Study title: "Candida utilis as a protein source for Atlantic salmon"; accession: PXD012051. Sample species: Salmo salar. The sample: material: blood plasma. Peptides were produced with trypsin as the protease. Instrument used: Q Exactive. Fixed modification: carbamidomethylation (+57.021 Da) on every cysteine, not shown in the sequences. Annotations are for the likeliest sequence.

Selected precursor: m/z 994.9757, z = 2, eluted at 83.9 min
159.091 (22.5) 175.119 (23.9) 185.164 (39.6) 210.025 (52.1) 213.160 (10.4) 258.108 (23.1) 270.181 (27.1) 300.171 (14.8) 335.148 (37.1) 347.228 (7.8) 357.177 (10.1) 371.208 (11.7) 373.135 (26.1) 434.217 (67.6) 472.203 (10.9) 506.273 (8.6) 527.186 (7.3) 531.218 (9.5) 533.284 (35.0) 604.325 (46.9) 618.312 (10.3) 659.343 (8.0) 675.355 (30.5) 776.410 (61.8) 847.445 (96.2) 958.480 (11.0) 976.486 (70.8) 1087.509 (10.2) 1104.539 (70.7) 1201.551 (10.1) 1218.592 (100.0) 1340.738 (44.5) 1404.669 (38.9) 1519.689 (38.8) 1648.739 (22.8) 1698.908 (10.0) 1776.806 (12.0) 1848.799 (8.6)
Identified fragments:
175.119 → y1 +R
335.148 → y2 +C
434.217 → y3 +V
533.284 → y4 +V
604.325 → y5 +A
675.355 → y6 +A
776.410 → y7 +T
847.445 → y8 +A
976.486 → y9 +E
1104.539 → y10 +Q
1218.592 → y11 +N
1404.669 → y12 +W
1519.689 → y13 +D
1648.739 → y14 +E
1776.806 → y16 +GA
213.160 → b2 +IV
270.181 → b3 +G
958.480 → y9-18
1087.509 → y10-17
1201.551 → y11-17
185.164 → a2
258.108 → int. QE
357.177 → int. VGAE
373.135 → int. GAED
159.091 → Imm-W
Best hit: IVGAEDWNQEATAAVVCR
Probability: 0.99
Close rivals: none close
Mods: only the fixed ones
Elemental formula: C84H133N25O29S
Theoretical neutral mass: 1987.9422 Da
Precursor mass error: -2.7 ppm
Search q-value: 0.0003
Protein: Scavenger receptor cysteine-rich type 1 protein M130 isoform X1 (LOC106570622, A0A1S3M5V7)
Position in protein: 456-473